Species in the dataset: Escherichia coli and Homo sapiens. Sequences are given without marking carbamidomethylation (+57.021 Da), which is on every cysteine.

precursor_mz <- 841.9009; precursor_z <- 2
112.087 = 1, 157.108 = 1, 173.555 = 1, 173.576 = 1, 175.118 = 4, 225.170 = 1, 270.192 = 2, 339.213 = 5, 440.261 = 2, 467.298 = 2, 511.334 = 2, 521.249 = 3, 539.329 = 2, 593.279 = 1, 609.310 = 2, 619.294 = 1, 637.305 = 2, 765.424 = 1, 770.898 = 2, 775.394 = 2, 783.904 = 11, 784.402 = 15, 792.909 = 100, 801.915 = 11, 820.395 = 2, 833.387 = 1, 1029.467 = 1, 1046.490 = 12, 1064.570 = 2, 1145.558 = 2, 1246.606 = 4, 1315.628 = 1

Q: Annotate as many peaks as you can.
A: 175.118 y1; 521.249 y4; 820.395 y7; 1046.490 y9; 1145.558 y10; 1246.606 y11; 270.192 b2; 637.305 b5; 157.108 y1-H2O; 1029.467 y9-NH3; 1315.628 y12-H3PO4; 339.213 b3-H3PO4; 440.261 b4-H3PO4; 539.329 b5-H3PO4; 619.294 b5-H2O; 765.424 b7-H3PO4; 1064.570 b10-H3PO4; 609.310 a5; 792.909 precursor-H3PO4 2+; 833.387 precursor-NH3 2+; 112.087 Imm-R-NH3

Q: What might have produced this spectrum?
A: RIS[Phospho]TVPEAVEMQSR [0.99]

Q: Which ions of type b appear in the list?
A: b2 and b5.

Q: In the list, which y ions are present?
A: y1, y4, y7, y9, y10 and y11.